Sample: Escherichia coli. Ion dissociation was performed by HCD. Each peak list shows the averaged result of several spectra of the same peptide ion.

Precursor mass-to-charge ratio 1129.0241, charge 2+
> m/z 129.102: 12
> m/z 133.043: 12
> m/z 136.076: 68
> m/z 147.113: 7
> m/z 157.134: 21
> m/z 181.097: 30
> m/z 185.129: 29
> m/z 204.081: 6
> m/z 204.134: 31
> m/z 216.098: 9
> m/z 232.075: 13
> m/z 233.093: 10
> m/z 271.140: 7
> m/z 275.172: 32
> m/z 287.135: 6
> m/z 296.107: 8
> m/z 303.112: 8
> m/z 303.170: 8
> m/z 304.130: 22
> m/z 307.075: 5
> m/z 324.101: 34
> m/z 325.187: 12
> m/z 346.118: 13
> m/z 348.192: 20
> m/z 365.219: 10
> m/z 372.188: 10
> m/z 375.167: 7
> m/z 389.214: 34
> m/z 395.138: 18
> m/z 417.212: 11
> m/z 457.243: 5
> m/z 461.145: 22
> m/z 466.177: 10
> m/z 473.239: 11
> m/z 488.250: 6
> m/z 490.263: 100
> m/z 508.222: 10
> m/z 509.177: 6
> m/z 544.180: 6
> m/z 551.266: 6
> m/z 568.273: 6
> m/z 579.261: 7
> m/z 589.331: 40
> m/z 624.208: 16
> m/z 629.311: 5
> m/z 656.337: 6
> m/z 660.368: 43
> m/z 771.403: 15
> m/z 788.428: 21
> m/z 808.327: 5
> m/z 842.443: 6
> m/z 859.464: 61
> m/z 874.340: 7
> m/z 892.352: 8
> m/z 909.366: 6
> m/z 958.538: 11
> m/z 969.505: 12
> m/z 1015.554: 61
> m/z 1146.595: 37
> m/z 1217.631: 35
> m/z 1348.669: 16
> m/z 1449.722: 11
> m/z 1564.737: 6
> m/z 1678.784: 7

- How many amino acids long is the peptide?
  Peptide length = 22 residues.

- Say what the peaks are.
  y1 +K 147.11 | y2 +G 204.13 | y3 +A 275.17 | y4 +N 389.21 | y5 +T 490.26 | y6 +V 589.33 | y7 +A 660.37 | y8 +Q 788.43 | y9 +A 859.46 | y10 +V 958.54 | y11 +G 1015.55 | y12 +M 1146.60 | y13 +A 1217.63 | y14 +M 1348.67 | y15 +T 1449.72 | y16 +D 1564.74 | y17 +N 1678.78 | b2 +AI 185.13 | b3 +Y 348.19 | b4 +C[Carbamidomethyl] 508.22 | b5 +A 579.26 | b7 +ND 808.33 | y1-H2O 129.10 | y4-NH3 372.19 | y5-NH3 473.24 | y8-NH3 771.40 | y9-NH3 842.44 | b8-NH3 892.35 | a2 157.13 | a5 551.27 | internal-C[Carbamidomethyl]A-CO 204.08 | internal-TN 216.10 | internal-C[Carbamidomethyl]A 232.08 | internal-TM 233.09 | internal-AQA 271.14 | internal-TNA 287.14 | internal-YC[Carbamidomethyl]-CO 296.11 | internal-TMA 304.13 | internal-YC[Carbamidomethyl] 324.10 | internal-C[Carbamidomethyl]AN 346.12 | internal-YC[Carbamidomethyl]A 395.14 | internal-C[Carbamidomethyl]AND 461.15 | internal-YC[Carbamidomethyl]AN 509.18 | immonium C(cam) 133.04 | immonium Y 136.08

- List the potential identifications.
  AIYC[Carbamidomethyl]ANDTMAMGVAQAVTNAGK
Confidence: 99%

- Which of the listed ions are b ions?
  b2, b3, b4, b5 and b7.

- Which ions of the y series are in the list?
  y1, y2, y3, y4, y5, y6, y7, y8, y9, y10, y11, y12, y13, y14, y15, y16 and y17.